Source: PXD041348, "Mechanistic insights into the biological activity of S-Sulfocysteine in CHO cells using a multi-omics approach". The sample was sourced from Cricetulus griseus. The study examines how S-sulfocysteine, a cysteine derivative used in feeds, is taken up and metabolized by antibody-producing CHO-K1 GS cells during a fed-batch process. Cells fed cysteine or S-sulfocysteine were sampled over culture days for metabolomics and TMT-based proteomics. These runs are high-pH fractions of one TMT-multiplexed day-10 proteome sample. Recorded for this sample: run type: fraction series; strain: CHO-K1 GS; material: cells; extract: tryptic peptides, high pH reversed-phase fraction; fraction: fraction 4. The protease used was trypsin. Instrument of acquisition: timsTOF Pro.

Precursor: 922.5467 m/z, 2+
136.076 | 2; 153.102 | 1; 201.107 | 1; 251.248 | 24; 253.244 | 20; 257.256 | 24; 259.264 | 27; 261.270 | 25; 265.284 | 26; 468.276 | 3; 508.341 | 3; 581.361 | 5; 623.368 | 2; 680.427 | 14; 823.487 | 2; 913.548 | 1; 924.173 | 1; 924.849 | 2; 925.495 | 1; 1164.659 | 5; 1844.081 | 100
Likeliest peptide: [+304.2071]-YIVPMITVDGK[+304.2071], 0.90
Molecular formula: C73[13C]14H144N14[15N]4O22S
Monoisotopic mass: 1843.0774 Da
Error: +0.8 ppm
Explained intensity: 48%
Bonds covered: 6 of 10
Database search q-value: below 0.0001
Source protein: Aldo-keto reductase family 1 member A1 (AKR1A1, O70473)
Observed mass: 1843.079 Da
Peaks accounted for: 1844.081 parent, 680.427 b(3), 1164.659 y(8), 581.361 b(2), 468.276 b(1), 508.341 y(2), 136.076 immonium Y, 823.487 y(5), 623.368 y(3), 913.548 parent-H2O^2